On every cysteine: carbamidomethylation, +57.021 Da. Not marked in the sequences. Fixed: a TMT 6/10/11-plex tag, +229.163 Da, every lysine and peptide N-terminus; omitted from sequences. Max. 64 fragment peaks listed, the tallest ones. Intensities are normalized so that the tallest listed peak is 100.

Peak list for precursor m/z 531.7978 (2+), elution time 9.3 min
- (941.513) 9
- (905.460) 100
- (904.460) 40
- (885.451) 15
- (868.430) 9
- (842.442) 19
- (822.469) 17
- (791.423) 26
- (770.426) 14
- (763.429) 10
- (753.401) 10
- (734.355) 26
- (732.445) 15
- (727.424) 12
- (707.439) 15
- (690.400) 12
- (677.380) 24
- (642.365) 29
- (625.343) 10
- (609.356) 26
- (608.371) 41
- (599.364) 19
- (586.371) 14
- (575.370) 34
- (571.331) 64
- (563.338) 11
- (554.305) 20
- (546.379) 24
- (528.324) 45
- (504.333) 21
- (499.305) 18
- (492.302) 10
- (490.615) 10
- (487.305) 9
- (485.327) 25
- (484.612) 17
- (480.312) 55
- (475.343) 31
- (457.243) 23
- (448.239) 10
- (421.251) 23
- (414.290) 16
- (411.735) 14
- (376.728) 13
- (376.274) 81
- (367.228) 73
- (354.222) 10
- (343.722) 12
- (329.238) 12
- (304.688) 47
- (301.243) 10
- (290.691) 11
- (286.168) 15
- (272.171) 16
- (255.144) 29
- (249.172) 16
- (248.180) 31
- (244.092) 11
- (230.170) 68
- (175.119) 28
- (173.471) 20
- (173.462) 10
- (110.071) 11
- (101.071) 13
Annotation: 175.119 (y1); 230.170 (cleaved tag); 255.144 (y2-NH3); 272.171 (y2); 301.243 (a1); 329.238 (b1); 492.302 (b2); 563.338 (b3); 677.380 (b4); 734.355 (y6); 763.429 (a5); 791.423 (b5)
Hits:
  VYANNPR - high, 90%
PTMs: only the fixed ones | Formula: C44[13C]4H76N13[15N]O13 | Calculated mass: 1061.5821 Da | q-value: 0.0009 | Species: Chaetomium thermophilum | Measured neutral mass: 1061.581 Da

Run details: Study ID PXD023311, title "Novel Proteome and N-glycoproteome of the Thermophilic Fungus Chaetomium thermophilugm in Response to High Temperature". Origin (species): Thermochaetoides thermophila. The digestion used trypsin. Spectra from Q Exactive Plus, fragmentation method HCD.